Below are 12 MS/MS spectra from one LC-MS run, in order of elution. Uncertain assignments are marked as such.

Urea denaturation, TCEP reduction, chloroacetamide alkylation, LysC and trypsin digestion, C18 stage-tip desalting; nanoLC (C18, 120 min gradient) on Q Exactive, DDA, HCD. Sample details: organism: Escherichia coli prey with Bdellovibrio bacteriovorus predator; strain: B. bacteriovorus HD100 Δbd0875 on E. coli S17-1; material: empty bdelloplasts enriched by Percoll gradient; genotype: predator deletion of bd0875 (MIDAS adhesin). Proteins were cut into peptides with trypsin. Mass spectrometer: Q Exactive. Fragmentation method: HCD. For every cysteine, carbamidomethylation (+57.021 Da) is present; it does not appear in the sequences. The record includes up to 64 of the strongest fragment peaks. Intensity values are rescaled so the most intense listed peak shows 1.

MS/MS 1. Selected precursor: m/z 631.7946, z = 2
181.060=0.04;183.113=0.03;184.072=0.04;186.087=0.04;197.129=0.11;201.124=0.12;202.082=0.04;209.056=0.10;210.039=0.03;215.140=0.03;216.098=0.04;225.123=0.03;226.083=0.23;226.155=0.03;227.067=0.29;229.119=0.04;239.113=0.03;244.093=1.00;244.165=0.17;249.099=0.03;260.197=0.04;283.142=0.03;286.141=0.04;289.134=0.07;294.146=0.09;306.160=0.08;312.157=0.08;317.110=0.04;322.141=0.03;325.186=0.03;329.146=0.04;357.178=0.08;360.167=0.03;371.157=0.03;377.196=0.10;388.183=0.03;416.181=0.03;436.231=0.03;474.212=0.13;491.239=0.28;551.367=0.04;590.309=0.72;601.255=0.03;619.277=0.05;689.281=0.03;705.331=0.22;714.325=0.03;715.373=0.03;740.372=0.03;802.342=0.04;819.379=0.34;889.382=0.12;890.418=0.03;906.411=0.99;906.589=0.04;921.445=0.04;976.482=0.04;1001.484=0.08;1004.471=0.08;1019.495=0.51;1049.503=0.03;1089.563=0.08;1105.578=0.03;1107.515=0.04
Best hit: DQLSNDVNAMR
Conf.: near certain, 99%
Formula: C49H83N17O20S
Cleavage: one end was not made by the enzyme
Peak annotations: 306.16 is y(2) | 377.20 is y(3) | 491.24 is y(4) | 590.31 is y(5) | 705.33 is y(6) | 819.38 is y(7) | 906.41 is y(8) | 1019.50 is y(9) | 244.09 is b(2) | 357.18 is b(3) | 289.13 is y(2)-NH3 | 360.17 is y(3)-NH3 | 474.21 is y(4)-NH3 | 889.38 is y(8)-NH3 | 1001.48 is y(9)-H2O | 226.08 is b(2)-H2O | 227.07 is b(2)-NH3 | 216.10 is a(2) | 183.11 is LS-H2O internal | 184.07 is SN-H2O internal | 186.09 is NA internal | 201.12 is LS internal | 202.08 is SN internal | 317.11 is SND internal | 329.15 is NDV internal | 416.18 is SNDV internal

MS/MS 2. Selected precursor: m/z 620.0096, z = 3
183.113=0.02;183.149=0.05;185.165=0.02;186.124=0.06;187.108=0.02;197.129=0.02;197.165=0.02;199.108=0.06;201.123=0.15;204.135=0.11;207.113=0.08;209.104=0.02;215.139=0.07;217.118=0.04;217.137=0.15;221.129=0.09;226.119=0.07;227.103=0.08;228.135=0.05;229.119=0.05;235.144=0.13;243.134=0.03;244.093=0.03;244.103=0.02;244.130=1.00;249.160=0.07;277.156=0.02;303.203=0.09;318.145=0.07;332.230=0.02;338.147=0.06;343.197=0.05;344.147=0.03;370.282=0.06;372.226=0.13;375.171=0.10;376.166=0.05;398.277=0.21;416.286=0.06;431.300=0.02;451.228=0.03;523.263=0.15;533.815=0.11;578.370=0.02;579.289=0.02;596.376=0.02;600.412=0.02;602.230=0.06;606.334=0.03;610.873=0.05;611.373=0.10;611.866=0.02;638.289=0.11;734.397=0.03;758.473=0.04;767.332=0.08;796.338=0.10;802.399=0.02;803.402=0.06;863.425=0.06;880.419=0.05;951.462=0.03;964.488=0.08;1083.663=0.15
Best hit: KGVLPTCQDTGTAIIVGK
Conf.: very likely, 90%
Formula: C80H140N22O26S
Cleavage: one end was not made by the enzyme
Peak annotations: 204.14 is y(2) | 303.20 is y(3) | 416.29 is y(4) | 600.41 is y(6) | 758.47 is y(8) | 186.12 is b(2) | 398.28 is b(4) | 596.38 is b(6) | 579.29 is b(11)²⁺ | 187.11 is y(2)-NH3 | 578.37 is b(6)-H2O | 370.28 is a(4)

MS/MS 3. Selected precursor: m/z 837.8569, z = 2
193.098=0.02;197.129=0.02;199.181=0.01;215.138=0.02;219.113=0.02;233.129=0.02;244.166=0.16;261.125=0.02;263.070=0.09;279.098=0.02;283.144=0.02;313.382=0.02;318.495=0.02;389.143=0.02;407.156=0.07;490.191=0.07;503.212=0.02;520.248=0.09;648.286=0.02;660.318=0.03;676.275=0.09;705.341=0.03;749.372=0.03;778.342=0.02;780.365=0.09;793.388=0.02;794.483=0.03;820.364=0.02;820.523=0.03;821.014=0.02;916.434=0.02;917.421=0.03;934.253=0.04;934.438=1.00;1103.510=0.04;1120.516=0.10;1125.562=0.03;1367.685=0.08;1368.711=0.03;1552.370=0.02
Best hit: AGYDM(ox)WPGPYGSGGSR with an M+1 precursor
Conf.: very likely, 90%
Formula: C73H100N20O24S
Peak annotations: 520.25 is y(6) | 780.37 is y(8) | 934.44 is y(10) | 1120.52 is y(11) | 407.16 is b(4) | 820.36 is y(9)-NH3 | 916.43 is y(10)-H2O | 917.42 is y(10)-NH3 | 389.14 is b(4)-H2O | 490.19 is b(5)-CH4SO | 676.28 is b(6)-CH4SO | 233.13 is PY-CO internal | 261.13 is PY internal | 263.07 is DM(ox) internal | 279.10 is YD internal

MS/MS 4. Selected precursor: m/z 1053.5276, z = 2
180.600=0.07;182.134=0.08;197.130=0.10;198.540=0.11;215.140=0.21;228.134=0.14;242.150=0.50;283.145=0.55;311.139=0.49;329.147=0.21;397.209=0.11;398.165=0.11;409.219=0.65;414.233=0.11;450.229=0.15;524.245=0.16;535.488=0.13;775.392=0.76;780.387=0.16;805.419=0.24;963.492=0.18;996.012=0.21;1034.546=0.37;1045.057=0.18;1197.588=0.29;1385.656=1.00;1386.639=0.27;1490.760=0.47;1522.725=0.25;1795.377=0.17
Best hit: AVAIGTAHGMYASAPALDFSR
Conf.: very likely, 90%
Formula: C93H144N26O28S
Cleavage: one end was not made by the enzyme
Peak annotations: 409.22 is y(3) | 524.25 is y(4) | 805.42 is y(7) | 963.49 is y(9) | 1197.59 is y(11) | 1385.66 is y(13) | 1522.73 is y(14) | 242.15 is b(3) | 397.21 is PALD internal

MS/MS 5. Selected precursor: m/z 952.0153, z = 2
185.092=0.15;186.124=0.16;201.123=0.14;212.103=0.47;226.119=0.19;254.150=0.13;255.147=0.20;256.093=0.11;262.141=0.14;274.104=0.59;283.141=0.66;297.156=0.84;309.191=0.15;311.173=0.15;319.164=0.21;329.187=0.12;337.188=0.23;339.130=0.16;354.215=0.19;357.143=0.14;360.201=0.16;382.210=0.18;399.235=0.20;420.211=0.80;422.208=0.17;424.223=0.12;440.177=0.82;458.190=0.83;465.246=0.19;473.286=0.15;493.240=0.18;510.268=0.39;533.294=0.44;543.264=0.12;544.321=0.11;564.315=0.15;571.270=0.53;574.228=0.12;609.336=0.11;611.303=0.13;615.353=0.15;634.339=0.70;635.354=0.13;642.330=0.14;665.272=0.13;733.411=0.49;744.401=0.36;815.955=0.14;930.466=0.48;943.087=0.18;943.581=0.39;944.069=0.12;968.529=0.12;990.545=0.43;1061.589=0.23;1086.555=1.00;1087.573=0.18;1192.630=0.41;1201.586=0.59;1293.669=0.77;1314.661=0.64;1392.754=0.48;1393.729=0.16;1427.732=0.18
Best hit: VGGPAQVTMAGSIVTLTGDK with an M+1 precursor
Conf.: very likely, 90%
Formula: C81H140N22O28S
Peak annotations: 262.14 is y(2) | 319.16 is y(3) | 420.21 is y(4) | 533.29 is y(5) | 634.34 is y(6) | 733.41 is y(7) | 990.55 is y(10) | 1061.59 is y(11) | 1192.63 is y(12) | 1293.67 is y(13) | 1392.75 is y(14) | 311.17 is b(4) | 382.21 is b(5) | 510.27 is b(6) | 609.34 is b(7) | 493.24 is b(6)-NH3 | 186.12 is a(3) | 354.22 is a(5) | 212.10 is GGP internal | 226.12 is GPA internal | 256.09 is TGD-H2O internal | 274.10 is TGD internal | 283.14 is GGPA internal | 297.16 is PAQ internal

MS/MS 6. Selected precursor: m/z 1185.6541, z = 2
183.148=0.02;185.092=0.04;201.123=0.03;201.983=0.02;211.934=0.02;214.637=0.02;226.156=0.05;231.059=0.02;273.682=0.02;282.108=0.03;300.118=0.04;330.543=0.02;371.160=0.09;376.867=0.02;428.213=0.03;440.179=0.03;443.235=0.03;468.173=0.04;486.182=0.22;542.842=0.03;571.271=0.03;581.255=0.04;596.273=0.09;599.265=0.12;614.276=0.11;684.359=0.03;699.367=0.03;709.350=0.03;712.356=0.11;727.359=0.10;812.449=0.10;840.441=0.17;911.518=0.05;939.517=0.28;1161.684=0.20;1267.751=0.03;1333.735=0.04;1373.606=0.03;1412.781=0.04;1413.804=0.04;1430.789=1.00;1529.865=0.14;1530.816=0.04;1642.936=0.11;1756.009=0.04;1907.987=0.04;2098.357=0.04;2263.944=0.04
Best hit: KPSDADILVPGDTISLIGTTSLR with an M+1 precursor
Conf.: very likely, 90%
Formula: C103H177N27O36
Peak annotations: 1161.68 is y(11) | 1333.74 is y(13) | 1430.79 is y(14) | 1529.87 is y(15) | 1642.94 is y(16) | 1756.01 is y(17) | 226.16 is b(2) | 428.21 is b(4) | 614.28 is b(6) | 727.36 is b(7) | 840.44 is b(8) | 939.52 is b(9) | 1412.78 is y(14)-H2O | 596.27 is b(6)-H2O | 709.35 is b(7)-H2O | 699.37 is a(7) | 812.45 is a(8) | 911.52 is a(9) | 185.09 is PS internal | 201.12 is IS internal | 282.11 is PSD-H2O internal | 300.12 is PSD internal | 486.18 is PSDAD internal | 571.27 is PGDTIS internal | 599.27 is PSDADI internal

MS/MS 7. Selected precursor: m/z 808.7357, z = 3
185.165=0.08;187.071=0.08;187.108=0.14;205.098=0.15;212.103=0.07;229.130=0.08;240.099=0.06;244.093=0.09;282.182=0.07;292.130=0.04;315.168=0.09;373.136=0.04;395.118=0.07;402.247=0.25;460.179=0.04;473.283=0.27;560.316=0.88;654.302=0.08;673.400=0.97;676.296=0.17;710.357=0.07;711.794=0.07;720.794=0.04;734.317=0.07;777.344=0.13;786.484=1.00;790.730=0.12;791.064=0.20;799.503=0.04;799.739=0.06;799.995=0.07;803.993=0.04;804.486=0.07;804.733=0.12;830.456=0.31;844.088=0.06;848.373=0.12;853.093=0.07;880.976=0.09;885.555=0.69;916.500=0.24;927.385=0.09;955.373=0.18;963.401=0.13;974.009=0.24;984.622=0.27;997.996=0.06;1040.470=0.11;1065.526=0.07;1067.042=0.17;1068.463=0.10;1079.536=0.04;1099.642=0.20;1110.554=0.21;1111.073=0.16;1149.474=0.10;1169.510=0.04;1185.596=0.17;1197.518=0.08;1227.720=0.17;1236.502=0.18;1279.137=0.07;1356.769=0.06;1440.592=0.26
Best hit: no peptide assigned

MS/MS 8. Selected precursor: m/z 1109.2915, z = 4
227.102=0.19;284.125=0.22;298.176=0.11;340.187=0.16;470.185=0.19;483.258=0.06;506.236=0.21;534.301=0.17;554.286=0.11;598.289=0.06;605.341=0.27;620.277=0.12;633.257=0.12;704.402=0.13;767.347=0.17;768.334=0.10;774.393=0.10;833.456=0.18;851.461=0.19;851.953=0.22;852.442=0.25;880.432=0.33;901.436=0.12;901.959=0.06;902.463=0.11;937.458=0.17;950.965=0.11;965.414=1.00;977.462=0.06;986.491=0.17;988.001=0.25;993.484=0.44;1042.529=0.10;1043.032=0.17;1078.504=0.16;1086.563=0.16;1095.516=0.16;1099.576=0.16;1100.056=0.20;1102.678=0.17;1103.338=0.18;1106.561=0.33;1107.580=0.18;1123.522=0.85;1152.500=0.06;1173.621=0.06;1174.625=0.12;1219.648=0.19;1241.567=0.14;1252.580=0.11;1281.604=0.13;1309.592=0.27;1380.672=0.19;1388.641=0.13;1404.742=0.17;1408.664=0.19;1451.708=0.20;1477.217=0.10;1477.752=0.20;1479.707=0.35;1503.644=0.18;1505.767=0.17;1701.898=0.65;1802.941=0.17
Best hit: ARYDNFIGGEWVAPADGEYYQNLTPVTGQLLCEVASSGKR with an M+2 precursor
Conf.: near certain, 98%
Formula: C196H295N53O63S
Peak annotations: 534.30 is y(5) | 605.34 is y(6) | 704.40 is y(7) | 833.46 is y(8) | 993.48 is y(9) | 1106.56 is y(10) | 1219.65 is y(11) | 1404.74 is y(13) | 1505.77 is y(14) | 1701.90 is y(16) | 851.46 is y(16)²⁺ | 1802.94 is y(17) | 901.96 is y(17)²⁺ | 774.39 is y(21)³⁺ | 1477.22 is y(27)²⁺ | 506.24 is b(4) | 620.28 is b(5) | 767.35 is b(6) | 880.43 is b(7) | 937.46 is b(8) | 1123.52 is b(10) | 1309.59 is b(11) | 1408.66 is b(12) | 1479.71 is b(13) | 977.46 is b(9)-NH3 | 901.44 is b(17)-H2O²⁺ | 852.44 is a(7) | 1095.52 is a(10) | 1281.60 is a(11) | 1380.67 is a(12) | 1451.71 is a(13) | 284.13 is PAD internal | 298.18 is TPV internal | 470.19 is PADGE internal | 483.26 is PVTGQ internal | 902.46 is y(17)²⁺+i

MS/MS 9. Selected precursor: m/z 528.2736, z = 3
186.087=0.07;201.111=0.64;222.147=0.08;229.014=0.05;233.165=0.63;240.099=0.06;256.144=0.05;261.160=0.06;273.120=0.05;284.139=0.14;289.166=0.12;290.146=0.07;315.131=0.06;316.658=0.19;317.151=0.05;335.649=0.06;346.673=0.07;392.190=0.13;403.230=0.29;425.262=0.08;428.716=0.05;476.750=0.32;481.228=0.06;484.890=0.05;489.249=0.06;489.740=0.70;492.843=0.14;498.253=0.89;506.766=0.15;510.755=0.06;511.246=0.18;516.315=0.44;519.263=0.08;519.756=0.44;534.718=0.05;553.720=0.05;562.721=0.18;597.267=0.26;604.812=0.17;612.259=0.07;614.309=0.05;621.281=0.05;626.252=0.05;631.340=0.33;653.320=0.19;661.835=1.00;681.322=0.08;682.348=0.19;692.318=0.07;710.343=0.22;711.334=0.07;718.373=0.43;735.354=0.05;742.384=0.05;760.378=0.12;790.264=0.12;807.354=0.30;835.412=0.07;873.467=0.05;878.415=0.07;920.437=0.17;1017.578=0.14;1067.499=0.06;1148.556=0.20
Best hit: FLNAEIIEDILDR + a sodium ion in place of a proton (+21.982 Da) (site open)
Conf.: very likely, 90%
Peak annotations: 290.15 is y(2) | 403.23 is y(3) | 516.32 is y(4) | 631.34 is y(5) | 760.38 is y(6) | 873.47 is y(7) | 604.81 is y(10)²⁺ | 661.84 is y(11)²⁺ | 718.37 is y(12)²⁺ | 261.16 is b(2) | 597.27 is b(5) | 710.34 is b(6) | 1067.50 is b(9) | 273.12 is y(2)-NH3 | 614.31 is y(5)-NH3 | 742.38 is y(6)-H2O | 428.72 is y(7)-NH3²⁺ | 653.32 is y(11)-NH3²⁺ | 233.17 is a(2) | 682.35 is a(6)

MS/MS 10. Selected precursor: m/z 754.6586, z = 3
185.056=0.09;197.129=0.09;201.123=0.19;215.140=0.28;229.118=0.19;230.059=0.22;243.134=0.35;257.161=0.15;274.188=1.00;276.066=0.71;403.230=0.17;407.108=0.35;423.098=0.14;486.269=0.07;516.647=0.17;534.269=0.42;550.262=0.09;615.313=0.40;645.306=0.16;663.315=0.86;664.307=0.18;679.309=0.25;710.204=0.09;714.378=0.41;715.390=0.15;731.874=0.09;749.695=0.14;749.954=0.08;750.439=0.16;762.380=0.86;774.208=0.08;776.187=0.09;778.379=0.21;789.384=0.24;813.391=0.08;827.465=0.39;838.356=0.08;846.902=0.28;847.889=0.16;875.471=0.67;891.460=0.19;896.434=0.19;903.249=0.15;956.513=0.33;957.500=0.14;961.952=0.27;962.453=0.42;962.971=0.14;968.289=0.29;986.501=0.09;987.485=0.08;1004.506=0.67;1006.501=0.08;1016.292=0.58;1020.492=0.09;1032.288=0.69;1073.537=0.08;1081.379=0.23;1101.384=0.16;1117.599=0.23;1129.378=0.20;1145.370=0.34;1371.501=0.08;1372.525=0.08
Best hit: CDM(ox)VDDEELLELVEMEVR, carrying a sodium ion in place of a proton (+21.982 Da) at an undetermined site
Conf.: very likely, 90%
Peak annotations: 274.19 is y(2) | 403.23 is y(3) | 534.27 is y(4) | 663.32 is y(5) | 762.38 is y(6) | 875.47 is y(7) | 1004.51 is y(8) | 1117.60 is y(9) | 813.39 is y(13)²⁺ | 276.07 is b(2) | 423.10 is b(3) | 774.21 is b(6) | 903.25 is b(7) | 1032.29 is b(8) | 1145.37 is b(9) | 257.16 is y(2)-NH3 | 645.31 is y(5)-H2O | 986.50 is y(8)-H2O | 987.49 is y(8)-NH3 | 710.20 is b(6)-CH4SO | 968.29 is b(8)-CH4SO | 1081.38 is b(9)-CH4SO | 201.12 is VE-CO internal | 215.14 is EL-CO internal | 229.12 is VE internal | 243.13 is EL internal

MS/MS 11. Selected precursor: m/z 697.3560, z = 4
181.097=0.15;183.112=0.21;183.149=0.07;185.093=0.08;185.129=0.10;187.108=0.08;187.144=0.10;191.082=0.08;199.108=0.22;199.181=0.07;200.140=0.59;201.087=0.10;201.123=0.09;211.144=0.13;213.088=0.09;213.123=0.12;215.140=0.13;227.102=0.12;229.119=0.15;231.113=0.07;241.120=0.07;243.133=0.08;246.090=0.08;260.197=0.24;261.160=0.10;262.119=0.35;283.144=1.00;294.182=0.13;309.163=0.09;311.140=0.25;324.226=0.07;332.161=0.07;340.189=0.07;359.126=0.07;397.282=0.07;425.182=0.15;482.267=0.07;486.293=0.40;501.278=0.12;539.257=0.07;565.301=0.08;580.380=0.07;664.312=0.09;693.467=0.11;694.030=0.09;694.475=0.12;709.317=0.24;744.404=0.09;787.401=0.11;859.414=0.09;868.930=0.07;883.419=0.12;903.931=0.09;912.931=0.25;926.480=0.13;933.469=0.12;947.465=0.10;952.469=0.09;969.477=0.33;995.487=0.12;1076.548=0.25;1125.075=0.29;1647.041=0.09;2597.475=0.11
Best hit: YFNLPTILTTSFETGPNGPLVPELK with a calcium ion in place of two protons (+37.947 Da) (unlocalised)
Conf.: toss-up, 40%
Alternatives: anything else (toss-up, 60%)
Peak annotations: 260.20 is y(2) | 486.29 is y(4) | 912.93 is y(17)²⁺ | 969.48 is y(18)²⁺ | 1076.55 is y(20)²⁺ | 1125.08 is y(21)²⁺ | 311.14 is b(2) | 425.18 is b(3) | 903.93 is y(17)-H2O²⁺ | 283.14 is a(2) | 340.19 is PEL internal

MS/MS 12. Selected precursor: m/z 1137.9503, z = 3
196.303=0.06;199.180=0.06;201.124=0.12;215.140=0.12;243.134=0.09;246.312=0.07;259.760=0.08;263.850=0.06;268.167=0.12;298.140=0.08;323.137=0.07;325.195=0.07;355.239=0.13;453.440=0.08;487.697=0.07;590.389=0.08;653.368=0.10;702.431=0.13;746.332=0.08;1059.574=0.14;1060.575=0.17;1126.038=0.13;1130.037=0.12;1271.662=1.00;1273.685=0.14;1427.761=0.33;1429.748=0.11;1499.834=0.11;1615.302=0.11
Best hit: LLQAGTSLLTPGIIEM(ox)TGVAGVPDEEVFGPLLR with an M+2 precursor
Conf.: toss-up, 60%
Alternatives: anything else (toss-up, 40%)
Peak annotations: 702.43 is y(6) | 1059.57 is y(9) | 1271.66 is y(11) | 1427.76 is y(13) | 355.24 is b(3) | 653.37 is b(7)-H2O | 199.18 is a(2) | 201.12 is SL internal | 215.14 is LT internal | 243.13 is IE internal | 268.17 is PGI internal | 1060.58 is y(9)+i